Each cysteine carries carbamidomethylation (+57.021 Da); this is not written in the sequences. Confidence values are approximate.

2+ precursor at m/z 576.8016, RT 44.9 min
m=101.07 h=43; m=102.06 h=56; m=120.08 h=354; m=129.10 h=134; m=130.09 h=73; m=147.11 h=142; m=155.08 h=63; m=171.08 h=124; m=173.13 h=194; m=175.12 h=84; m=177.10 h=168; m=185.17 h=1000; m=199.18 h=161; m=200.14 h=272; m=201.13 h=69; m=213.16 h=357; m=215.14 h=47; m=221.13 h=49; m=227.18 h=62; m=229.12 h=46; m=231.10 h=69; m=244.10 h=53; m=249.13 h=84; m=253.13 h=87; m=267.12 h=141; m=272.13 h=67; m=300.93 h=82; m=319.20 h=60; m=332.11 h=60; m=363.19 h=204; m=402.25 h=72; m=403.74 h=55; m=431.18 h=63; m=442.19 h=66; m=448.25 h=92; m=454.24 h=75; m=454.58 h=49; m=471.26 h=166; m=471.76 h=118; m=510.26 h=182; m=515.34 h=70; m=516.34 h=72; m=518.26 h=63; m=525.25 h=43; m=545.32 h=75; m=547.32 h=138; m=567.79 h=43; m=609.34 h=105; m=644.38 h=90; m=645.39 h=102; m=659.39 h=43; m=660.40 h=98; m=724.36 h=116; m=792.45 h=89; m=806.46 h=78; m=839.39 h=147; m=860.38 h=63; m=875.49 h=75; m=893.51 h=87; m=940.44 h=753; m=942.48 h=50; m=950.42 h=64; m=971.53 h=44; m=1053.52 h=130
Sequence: VLTDDVFSEK (confidence 0.99)
Chemical formula: C51H81N11O19
Theoretical neutral mass: 1151.5710 Da
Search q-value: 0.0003
Observed mass: 1151.589 Da
Residues whose order the peaks leave open: S8-E9
Identified fragments:
185.17 a2
940.44 y8
213.16 b2
120.08 imm F
363.19 y3
510.26 y4
839.39 y7
147.11 y1
129.10 y1-H2O
1053.52 y9
724.36 y6
609.34 y5
130.09 y1-NH3
518.26 y9-H2O++
431.18 int(TDDV)
332.11 int(TDD)
102.06 imm E
215.14 int(LT)
567.79 precursor-H2O++

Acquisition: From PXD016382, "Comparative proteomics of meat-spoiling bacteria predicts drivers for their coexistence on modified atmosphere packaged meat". Sample conditions: material: bacterial cells; medium: meat simulation medium; time: exponential growth phase. Proteins were cut into peptides with trypsin. MS/MS on Q Exactive HF-X, fragmentation by HCD.